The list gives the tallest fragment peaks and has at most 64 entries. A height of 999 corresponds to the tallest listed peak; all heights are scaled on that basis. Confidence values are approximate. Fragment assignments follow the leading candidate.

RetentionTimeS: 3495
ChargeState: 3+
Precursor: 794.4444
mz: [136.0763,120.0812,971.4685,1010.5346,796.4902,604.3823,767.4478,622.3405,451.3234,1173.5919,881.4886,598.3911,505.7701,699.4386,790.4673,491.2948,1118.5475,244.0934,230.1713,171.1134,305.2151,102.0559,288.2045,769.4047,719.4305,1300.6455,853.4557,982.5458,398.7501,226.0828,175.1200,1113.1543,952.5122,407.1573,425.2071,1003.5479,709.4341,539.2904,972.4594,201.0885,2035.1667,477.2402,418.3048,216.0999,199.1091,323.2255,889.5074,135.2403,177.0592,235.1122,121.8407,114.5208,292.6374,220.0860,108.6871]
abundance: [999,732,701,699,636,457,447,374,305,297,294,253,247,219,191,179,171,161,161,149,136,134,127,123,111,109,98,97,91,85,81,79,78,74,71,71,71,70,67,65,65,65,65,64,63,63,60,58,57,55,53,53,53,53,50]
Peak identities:
* 451.32 = y(1)
* 598.39 = y(2)
* 699.44 = y(3)
* 796.49 = y(4)
* 398.75 = y(4)(2+)
* 491.29 = b(1)
* 604.38 = b(2)
* 767.45 = b(3)
* 881.49 = b(4)
* 1010.53 = b(5)
* 1173.59 = b(6)
* 171.11 = internal VA
* 199.11 = internal PT
* 201.09 = internal AE
* 216.10 = internal NE-28
* 226.08 = internal NE-18
* 244.09 = internal NE
* 407.16 = internal YNE
* 102.06 = E immonium
* 120.08 = F immonium
* 136.08 = Y immonium
* 305.22 = intact tag
Assignment: (tmtpro)-WLYNEYVAELPTFK(tmtpro)
Probability: 99%
Modifications: a TMTpro tag on the N-terminus and a TMTpro tag on K14
Chemical formula: C103[13C]14H171N19[15N]4O29
Precursor mass error: +6.3 ppm
Intensity explained: 63%
Bonds covered: 10 of 13
Source protein: Protein unc-13 homolog A (Unc13a, Q4KUS2)
Residues whose order the peaks leave open: V7-L10

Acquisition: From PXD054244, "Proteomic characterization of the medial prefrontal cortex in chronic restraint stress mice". Species of origin: Mus musculus. Experimental condition: material: medial prefrontal cortex. Proteins were subjected to digestion with trypsin. Recorded on Orbitrap Fusion Lumos.